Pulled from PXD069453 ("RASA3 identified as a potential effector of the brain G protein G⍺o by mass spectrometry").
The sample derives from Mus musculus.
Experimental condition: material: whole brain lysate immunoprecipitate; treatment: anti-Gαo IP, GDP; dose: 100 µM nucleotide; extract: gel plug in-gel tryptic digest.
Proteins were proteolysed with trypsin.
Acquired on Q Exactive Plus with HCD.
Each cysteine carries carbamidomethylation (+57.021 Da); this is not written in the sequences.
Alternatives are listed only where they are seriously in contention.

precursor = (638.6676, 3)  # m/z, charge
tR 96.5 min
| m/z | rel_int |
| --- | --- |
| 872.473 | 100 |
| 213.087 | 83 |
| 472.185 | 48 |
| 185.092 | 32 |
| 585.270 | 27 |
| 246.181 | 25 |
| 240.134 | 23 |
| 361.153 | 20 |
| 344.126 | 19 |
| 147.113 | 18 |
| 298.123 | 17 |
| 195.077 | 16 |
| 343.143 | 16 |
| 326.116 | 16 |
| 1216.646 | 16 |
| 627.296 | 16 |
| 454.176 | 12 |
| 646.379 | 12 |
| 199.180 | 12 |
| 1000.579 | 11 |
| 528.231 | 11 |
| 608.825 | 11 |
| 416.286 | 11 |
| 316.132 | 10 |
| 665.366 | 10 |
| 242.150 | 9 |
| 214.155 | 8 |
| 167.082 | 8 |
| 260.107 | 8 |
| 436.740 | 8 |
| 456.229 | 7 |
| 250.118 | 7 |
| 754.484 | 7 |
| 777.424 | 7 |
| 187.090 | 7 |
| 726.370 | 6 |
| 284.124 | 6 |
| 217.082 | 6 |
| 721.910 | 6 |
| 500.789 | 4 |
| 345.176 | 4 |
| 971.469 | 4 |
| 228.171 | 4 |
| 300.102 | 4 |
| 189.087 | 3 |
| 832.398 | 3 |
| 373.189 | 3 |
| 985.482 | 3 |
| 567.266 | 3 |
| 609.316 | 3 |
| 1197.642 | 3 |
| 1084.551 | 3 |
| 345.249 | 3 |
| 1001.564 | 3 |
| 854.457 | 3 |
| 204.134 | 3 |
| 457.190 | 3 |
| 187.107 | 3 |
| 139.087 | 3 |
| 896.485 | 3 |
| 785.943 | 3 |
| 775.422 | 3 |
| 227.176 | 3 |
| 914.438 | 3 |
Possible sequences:
* [+26.0157]-EGMQLISEKPETEAVVK | 0.90
PTMs: an acetaldehyde adduct on the N-terminus | Explained intensity: 79% | Cleavages seen: 13 of 16 | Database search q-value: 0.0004 | Source protein: Spectrin beta chain, non-erythrocytic 1 (Sptbn1, Q62261) | Residues: 1336-1352 | Protein's organism: Mus musculus | Residues the ladder does not order: E1-G2, S7-E8, T12-E13
Peak annotations: 147.113 (y1); 185.092 (a2); 189.087 (internal SE-CO); 195.077 (b2-H2O); 199.180 (internal LI-CO); 213.087 (b2); 214.155 (internal QL-CO); 217.082 (internal SE); 227.176 (internal LI); 228.171 (y2-H2O); 242.150 (internal QL); 246.181 (y2); 260.107 (internal MQ); 316.132 (a3); 326.116 (b3-H2O); 344.126 (b3); 345.176 (internal SEK); 345.249 (y3); 373.189 (internal MQL); 416.286 (y4); 436.740 (y8(2+)); 454.176 (b4-H2O); 457.190 (internal PETE); 472.185 (b4); 500.789 (y9(2+)); 528.231 (internal PETEA); 567.266 (b5-H2O); 585.270 (b5); 608.825 (y11(2+)); 627.296 (internal PETEAV); 646.379 (y6); 665.366 (y12(2+)); 721.910 (y13(2+)); 775.422 (y7); 777.424 (y14-NH3(2+)); 785.943 (y14(2+)); 854.457 (y8-H2O); 872.473 (y8); 914.438 (b8); 1000.579 (y9); 1216.646 (y11)